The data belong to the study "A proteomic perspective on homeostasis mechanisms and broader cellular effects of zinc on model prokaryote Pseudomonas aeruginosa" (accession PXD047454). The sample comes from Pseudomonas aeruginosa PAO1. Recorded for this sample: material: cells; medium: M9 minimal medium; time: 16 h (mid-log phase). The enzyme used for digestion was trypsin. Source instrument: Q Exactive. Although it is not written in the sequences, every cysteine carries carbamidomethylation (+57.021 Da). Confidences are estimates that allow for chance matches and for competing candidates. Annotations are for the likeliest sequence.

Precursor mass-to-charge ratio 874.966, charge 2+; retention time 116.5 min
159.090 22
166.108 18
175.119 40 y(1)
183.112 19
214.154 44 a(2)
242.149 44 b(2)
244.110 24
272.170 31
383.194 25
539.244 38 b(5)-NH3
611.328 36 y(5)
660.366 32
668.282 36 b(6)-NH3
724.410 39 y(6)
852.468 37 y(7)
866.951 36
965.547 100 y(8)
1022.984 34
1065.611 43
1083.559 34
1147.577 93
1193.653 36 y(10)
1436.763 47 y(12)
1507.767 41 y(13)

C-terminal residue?
Arginine, written R.

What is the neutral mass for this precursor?
That works out to 1747.917 Da: (m/z − 1.00728) × 2.

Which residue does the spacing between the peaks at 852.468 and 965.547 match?
Gap of 113.079 observed, consistent with residue mass 113.084 for leucine or isoleucine (L/I).

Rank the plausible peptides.
QLANEEVIQLGHIER
Assignment confidence: 99%

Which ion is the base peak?
m/z 965.547, ion y(8), the last 8 residues (IQLGHIER), charge 1+.

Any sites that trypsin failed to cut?
None.

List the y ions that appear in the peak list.
y1, y5, y6, y7, y8, y10, y12 and y13.